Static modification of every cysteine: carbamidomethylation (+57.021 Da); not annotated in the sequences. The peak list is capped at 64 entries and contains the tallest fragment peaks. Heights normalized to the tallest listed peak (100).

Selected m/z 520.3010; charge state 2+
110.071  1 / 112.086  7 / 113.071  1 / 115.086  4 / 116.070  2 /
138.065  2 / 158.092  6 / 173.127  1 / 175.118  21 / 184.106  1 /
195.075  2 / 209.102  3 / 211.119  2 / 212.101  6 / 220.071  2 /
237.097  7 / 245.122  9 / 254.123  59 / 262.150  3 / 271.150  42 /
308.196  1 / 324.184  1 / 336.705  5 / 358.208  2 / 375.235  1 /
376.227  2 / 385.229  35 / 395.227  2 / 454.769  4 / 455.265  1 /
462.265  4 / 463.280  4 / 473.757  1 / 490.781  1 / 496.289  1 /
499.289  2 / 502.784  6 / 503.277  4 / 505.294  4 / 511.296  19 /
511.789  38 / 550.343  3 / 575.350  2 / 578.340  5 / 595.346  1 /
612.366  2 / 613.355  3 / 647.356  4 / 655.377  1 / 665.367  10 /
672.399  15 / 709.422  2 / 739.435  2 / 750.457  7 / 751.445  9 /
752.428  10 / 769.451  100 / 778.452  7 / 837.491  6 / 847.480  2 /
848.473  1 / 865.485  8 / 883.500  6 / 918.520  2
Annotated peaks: {"imm R-NH3": 112.09, "y1-NH3": 158.09, "y1": 175.12, "y2-NH3": 245.12, "b2-NH3": 254.12, "y2": 262.15, "b2": 271.15, "int. PPL": 308.20, "b6-H2O²⁺": 324.18, "y6²⁺": 336.71, "y3-NH3": 358.21, "y3": 375.24, "y7-H2O²⁺": 376.23, "y7²⁺": 385.23, "int. PPLS": 395.23, "y8-NH3²⁺": 454.77, "y4": 462.27, "y8²⁺": 463.28, "precursor-H2O²⁺": 511.30, "precursor-NH3²⁺": 511.79, "a5": 550.34, "y5": 575.35, "b5": 578.34, "int. PPLSLS": 595.35, "b6-H2O": 647.36, "y6-NH3": 655.38, "b6": 665.37, "y6": 672.40, "a7": 750.46, "y7-H2O": 751.45, "y7-NH3": 752.43, "y7": 769.45, "b7": 778.45, "a8": 837.49, "b8-H2O": 847.48, "b8": 865.49}
Peptide: NRPPLSLSR 0.99
Modified residues: none
Chemical formula: C44H78N16O13
Share of listed intensity explained: 86%
Bond coverage: 8 of 8
From protein: Large ribosomal subunit protein eL18 (RPL18, Q07020)
Organism: Homo sapiens
Peptide ends: one end was not made by the enzyme
Order not shown by the fragments: none

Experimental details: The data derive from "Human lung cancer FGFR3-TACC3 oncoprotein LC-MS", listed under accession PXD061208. Source organism: Homo sapiens. The study looks for interaction partners that may mediate oncogenesis driven by the FGFR3-TACC3 fusion in lung cancer. FLAG immunoprecipitates from A549 cells expressing FGFR3 or one of two FGFR3-TACC3 fusion variants (FTS, FTL) were analysed by label-free quantitative proteomics. Experimental condition: strain: A549; material: cell lysate immunoprecipitate; extract: anti-FLAG immunoprecipitation. The digestion used trypsin. MS2 spectra: HCD, acquired on Orbitrap Exploris 480.